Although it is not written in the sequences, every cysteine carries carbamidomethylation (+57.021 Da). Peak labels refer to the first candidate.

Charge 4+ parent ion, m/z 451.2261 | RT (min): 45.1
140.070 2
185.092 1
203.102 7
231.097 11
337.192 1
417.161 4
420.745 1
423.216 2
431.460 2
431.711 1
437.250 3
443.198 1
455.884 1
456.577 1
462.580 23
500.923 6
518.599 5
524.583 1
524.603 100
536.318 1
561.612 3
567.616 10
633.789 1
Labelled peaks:
y3+ +VYR	437.250
y4+ +V	536.318
y5++ +H	337.192
y7++ +GN[Deamidated]	423.216
y12+++	462.580
y13+++ +D	500.923
y14+++ +A	524.603
y15+++ +E	567.616
b2+ +TE	231.097
b4+ +AD	417.161
b12++	633.789
b13+++ +V	455.884
a2+	203.102
Suggested sequence: TEADGRVVEGN[Deamidated]HVVYR
Assignment confidence: fairly confident
Competing matches: none
Modified residues: deamidation on N11
Elemental formula: C76H120N24O27
Calculated mass: 1800.8755 Da
Precursor mass error: -0.1 ppm
Matched intensity: 90%
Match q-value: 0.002
Source protein: Cytohesin-3 (Cyth3, O08967)
Organism: Mus musculus

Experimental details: Organism: Mus musculus. Conditions of this sample: material: hippocampal synaptosomes; treatment: DSSO cross-linking. Enzyme: trypsin. Mass spectrometer: LTQ Orbitrap. Fragmentation method: CID.